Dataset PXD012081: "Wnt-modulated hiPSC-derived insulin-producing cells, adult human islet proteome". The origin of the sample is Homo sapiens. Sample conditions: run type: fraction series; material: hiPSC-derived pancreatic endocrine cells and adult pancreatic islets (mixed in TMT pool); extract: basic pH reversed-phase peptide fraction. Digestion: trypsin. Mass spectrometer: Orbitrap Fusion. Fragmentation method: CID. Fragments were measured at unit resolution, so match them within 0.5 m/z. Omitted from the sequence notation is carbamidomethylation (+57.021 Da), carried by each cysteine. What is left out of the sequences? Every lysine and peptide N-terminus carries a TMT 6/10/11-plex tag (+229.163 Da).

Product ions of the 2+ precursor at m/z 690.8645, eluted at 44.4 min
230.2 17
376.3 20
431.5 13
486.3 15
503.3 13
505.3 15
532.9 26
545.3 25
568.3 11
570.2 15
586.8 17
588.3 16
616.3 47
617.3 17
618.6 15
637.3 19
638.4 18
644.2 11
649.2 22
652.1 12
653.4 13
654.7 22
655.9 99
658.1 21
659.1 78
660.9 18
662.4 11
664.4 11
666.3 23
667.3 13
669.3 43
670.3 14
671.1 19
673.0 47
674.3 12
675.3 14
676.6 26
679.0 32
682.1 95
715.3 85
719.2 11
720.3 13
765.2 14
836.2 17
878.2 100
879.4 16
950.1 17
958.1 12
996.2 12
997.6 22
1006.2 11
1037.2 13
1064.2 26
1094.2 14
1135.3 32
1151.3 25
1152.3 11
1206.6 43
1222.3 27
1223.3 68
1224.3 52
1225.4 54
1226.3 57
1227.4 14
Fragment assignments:
682.1	p-18^2+
715.3	b6
616.3	b5
1206.6	b10
545.3	b4
666.3	y5
649.2	y5-17
617.3	b5 isotope
588.3	a5
503.3	y4
667.3	y5 isotope
Assignment: GGSNAVYWAAR
Certainty: 0.99
Mods: only the fixed ones; Theoretical neutral mass: 1379.7149 Da; Error: -0.3 ppm; Explained intensity: 23%; Bonds covered: 5 of 10; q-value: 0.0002; Protein's organism: Homo sapiens